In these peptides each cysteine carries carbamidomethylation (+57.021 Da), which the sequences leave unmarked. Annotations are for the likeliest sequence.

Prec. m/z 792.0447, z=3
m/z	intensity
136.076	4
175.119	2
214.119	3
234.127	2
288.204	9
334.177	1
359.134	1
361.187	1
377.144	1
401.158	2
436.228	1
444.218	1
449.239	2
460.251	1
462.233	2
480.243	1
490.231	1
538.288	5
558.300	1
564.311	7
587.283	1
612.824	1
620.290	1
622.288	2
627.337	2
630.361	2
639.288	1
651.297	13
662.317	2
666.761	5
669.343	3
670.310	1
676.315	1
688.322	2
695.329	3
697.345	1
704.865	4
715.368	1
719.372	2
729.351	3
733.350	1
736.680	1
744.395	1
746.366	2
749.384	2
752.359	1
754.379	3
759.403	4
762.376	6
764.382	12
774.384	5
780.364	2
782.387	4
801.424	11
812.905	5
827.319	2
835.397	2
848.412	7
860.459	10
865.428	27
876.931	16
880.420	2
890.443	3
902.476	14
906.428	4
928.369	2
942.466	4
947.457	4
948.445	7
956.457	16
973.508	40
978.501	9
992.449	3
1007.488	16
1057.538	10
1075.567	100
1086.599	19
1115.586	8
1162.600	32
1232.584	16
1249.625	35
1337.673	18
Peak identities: 175.12 [y1 +R] | 288.20 [y2 +I] | 460.25 [y4 +GD] | 630.36 [y6 +AV] | 744.40 [y7 +N] | 801.42 [y8 +G] | 902.48 [y9 +T] | 973.51 [y10 +A] | 1086.60 [y11 +I] | 1337.67 [y14 +GGH] | 669.34 [y14^2] | 704.87 [y15^2 +A] | 762.38 [y16^2 +D] | 812.91 [y17^2 +T] | 848.41 [y18^2 +A] | 876.93 [y19^2 +G] | 1007.49 [y21^2 +TC] | 214.12 [b2 +VN] | 361.19 [b3 +F] | 462.23 [b4 +T] | 948.45 [y20-NH3^2] | 444.22 [b4-H2O]
Top candidate: VNFTCGATDAGGHIATGNAVGDIR
Conf.: firm, 99%
Mods: only the fixed ones; Monoisotopic mass: 2373.1132 Da; Precursor mass error: -0.4 ppm; Bonds covered: 18 of 23; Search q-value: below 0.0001; Observed mass: 2373.112 Da
Looks chimeric with: IGYSSPLTLSDQSSK (2+, m/z 791.90): 334.18 [b3] | 651.30 [y6] | 764.38 [y7] | 865.43 [y8] | 1075.57 [y10] | 1162.60 [y11] | 1249.63 [y12]

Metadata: Species listed for the study: Homo sapiens and Toxoplasma gondii RH. Proteins were proteolysed with trypsin. Instrument used: Q Exactive HF.